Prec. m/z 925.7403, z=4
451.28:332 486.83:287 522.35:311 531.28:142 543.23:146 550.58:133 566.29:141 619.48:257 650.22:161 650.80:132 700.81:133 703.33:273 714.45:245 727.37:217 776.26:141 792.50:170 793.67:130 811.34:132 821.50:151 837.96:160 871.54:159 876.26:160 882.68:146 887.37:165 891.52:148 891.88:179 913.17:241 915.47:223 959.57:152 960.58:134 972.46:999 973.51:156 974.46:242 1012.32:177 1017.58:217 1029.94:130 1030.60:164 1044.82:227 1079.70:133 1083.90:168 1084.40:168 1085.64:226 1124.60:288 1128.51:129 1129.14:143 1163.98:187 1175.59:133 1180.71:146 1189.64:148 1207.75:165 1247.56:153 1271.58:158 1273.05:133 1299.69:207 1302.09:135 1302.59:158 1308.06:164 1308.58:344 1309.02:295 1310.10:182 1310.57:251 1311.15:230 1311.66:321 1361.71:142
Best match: [TMTpro]-DNLAQQSFNMEQANYTIQSLK[TMTpro]DTK[TMTpro] - 90%
Precursor error: -2.0 ppm
Matched intensity: 12%
Protein match: Charged multivesicular body protein 5 (CHMP5, Q9NZZ3)
Observed mass: 3698.932 Da
Order not shown by the fragments: D1-Q6, S7-N9, M10-A13, N14-Y15, T16-Q18, S19-T23
Annotated peaks: y1 = 451.28 | y17-NH3^2 or y17-H2O^2 = 1311.66 | b6 = 974.46 | y6 = 1299.69 | b13^2 = 891.52 | y15^2 = 1189.64 | b15^2 = 1029.94

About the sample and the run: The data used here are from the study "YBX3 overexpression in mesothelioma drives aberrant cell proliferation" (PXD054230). The sample comes from Homo sapiens. The sample: material: cultured cells; mixed conditions: mesothelioma patient-derived cell lines 7T, 8T, 13T and healthy primary control cells. Digested with trypsin. These are CID spectra acquired on Orbitrap Fusion Lumos. Fragments were measured at unit resolution, so match them within 0.5 m/z.